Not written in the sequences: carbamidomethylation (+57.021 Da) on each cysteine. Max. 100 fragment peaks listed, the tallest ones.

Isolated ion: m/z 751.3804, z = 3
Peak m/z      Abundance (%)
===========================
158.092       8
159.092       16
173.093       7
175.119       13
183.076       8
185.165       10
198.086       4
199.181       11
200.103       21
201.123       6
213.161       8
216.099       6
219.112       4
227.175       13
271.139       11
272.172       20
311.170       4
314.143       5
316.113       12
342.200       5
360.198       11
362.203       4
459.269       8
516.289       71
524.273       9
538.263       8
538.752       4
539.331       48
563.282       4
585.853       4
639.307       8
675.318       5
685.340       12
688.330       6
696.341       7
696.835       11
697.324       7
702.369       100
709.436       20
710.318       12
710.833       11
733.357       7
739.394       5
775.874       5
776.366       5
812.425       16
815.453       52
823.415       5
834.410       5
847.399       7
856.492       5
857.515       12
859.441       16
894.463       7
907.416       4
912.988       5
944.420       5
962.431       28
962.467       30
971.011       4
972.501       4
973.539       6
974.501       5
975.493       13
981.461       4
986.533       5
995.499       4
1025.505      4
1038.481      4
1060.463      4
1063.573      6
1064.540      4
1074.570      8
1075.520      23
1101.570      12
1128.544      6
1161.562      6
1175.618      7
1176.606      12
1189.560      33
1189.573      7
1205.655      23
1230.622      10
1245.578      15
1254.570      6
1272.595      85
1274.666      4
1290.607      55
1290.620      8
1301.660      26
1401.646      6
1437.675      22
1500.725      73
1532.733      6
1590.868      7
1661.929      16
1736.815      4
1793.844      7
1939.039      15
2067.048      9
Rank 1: LTGHHETADINTFLWGVANR
Confidence: almost certain
Not ruled out: none
Modified residues: none
Order not fixed by the main ion series: L1-E6, A18-N19
Fragment assignments: 175.12 y1; 360.20 y3; 459.27 y4; 516.29 y5; 702.37 y6; 815.45 y7; 1063.57 y9; 675.32 b6; 776.37 b7; 847.40 b8; 962.43 b9; 1075.52 b10; 538.26 b10++; 1189.56 b11; 1290.61 b12; 1437.68 b13; 775.87 b14++; 1793.84 b16; 158.09 y1-NH3; 685.34 y6-NH3; 944.42 b9-H2O; 1272.60 b12-H2O; 710.83 b13-NH3++; 1532.73 b14-H2O; 1161.56 a11; 173.09 int TA; 198.09 int NT-H2O; 216.10 int NT; 159.09 immonium W

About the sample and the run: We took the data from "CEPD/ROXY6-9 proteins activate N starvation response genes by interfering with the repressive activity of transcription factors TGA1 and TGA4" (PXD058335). Origin (species): Arabidopsis thaliana. Roots labeled with 150 µM biotin for 1 h; streptavidin bead enrichment of biotinylated proteins, SDS-PAGE in-gel trypsin digest, C18 StageTip cleanup; nanoLC-MS/MS on Q Exactive HF, DDA top10 HCD. Recorded for this sample: strain: Col-0; material: root; treatment: biotin 150 µM, 1 h; extract: streptavidin pull-down of biotinylated proteins. Digestion was done with trypsin. Run on Q Exactive HF. Fragments with a clear isotope pattern were recalculated as singly charged ions.